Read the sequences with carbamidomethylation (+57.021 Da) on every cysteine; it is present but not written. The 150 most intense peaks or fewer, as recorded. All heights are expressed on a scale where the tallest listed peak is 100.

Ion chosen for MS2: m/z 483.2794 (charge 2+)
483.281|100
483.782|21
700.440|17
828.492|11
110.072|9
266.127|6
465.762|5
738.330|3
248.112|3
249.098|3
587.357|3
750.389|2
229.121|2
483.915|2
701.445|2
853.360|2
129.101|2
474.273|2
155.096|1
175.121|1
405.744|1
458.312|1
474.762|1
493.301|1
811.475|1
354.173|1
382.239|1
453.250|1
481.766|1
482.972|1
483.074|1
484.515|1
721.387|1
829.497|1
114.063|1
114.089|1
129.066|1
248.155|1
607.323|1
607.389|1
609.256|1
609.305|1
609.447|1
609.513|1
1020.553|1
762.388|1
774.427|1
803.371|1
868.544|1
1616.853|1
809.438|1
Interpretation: HQLEVLAR, confident
Formula: C42H72N14O12
Monoisotopic mass: 964.5454 Da
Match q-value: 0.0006
Precursor neutral mass: 964.544 Da
Residues the ladder does not order: L6-A7
Peak labels: 175.12 -> y1, 458.31 -> y4, 587.36 -> y5, 700.44 -> y6, 828.49 -> y7, 266.13 -> b2, 607.32 -> b5, 811.48 -> y7-NH3, 405.74 -> y7-H2O^2, 248.11 -> b2-H2O, 249.10 -> b2-NH3, 774.43 -> b7-NH3, 474.27 -> p-H2O^2, 483.28 -> p^2, 229.12 -> int EV, 110.07 -> imm H, 483.78 -> p^2 13C, 701.45 -> y6 13C, 829.50 -> y7 13C

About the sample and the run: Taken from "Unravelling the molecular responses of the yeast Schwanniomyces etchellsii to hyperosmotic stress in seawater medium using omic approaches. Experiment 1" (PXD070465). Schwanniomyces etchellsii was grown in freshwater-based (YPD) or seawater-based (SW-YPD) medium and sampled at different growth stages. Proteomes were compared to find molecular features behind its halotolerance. Recorded for this sample: organism: Schwanniomyces etchellsii; strain: CECT 11406; material: yeast cells. Protease: trypsin. The peptides were measured on TripleTOF 6600+.